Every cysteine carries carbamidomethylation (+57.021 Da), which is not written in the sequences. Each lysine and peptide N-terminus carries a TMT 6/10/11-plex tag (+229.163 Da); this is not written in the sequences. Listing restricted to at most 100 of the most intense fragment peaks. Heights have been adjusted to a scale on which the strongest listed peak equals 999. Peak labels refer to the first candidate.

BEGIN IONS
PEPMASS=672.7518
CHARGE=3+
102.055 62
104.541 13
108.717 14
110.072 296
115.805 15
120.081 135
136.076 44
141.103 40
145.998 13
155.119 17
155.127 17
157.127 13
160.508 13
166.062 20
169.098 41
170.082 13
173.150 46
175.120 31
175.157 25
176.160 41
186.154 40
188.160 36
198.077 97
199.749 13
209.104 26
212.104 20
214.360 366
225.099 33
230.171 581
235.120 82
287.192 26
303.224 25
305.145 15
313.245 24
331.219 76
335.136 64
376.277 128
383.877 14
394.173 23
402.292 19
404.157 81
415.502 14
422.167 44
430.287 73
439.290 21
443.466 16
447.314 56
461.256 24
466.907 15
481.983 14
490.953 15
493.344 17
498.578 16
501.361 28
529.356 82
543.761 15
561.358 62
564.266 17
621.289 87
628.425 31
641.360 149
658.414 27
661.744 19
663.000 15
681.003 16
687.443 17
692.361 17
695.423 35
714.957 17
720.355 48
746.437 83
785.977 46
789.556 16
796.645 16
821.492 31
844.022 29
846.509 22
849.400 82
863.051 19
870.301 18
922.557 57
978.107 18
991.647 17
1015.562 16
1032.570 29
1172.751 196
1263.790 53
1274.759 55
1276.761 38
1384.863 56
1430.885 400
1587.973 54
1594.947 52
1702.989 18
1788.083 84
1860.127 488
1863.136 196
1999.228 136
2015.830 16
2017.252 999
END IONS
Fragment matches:
- 102.055: E immonium
- 230.171: cleaved tag
- 303.224: a1
- 331.219: b1
- 376.277: y1
- 402.292: a2
- 430.287: b2
- 447.314: y2
- 493.344: b5++
- 501.361: a3
- 529.356: b3
- 561.358: y3
- 628.425: b4
- 746.437: y5
- 1384.863: b9
Leading candidate: TVVVKGEVNANAK
Assignment confidence: 90%
Elemental formula: C81[13C]12H161N20[15N]3O25
Calculated mass: 2015.2348 Da
Bond coverage: 10 of 12
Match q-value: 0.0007
From protein: Galectin-8 (LGALS8, O00214)
Organism: Homo sapiens
Precursor neutral mass: 2015.234 Da

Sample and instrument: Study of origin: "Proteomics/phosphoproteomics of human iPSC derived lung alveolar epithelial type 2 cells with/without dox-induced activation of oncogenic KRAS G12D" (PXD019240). This one is from Homo sapiens. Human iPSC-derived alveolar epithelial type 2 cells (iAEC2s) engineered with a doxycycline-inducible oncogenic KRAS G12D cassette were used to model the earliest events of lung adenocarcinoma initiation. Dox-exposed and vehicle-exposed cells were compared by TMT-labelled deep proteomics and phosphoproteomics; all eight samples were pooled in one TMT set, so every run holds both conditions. Sample details: strain: iPSC line with NKX2-1 GFP and SFTPC tdTomato reporters; material: iPSC-derived alveolar epithelial type 2 cells; genotype: doxycycline-inducible KRAS G12D in AAVS1; extract: whole proteome; tmt mix: doxycycline vs vehicle. The proteins were cleaved with trypsin. Measured on Q Exactive HF-X. Multiply charged fragments may be listed at their singly charged m/z, since the data were charge-deconvoluted.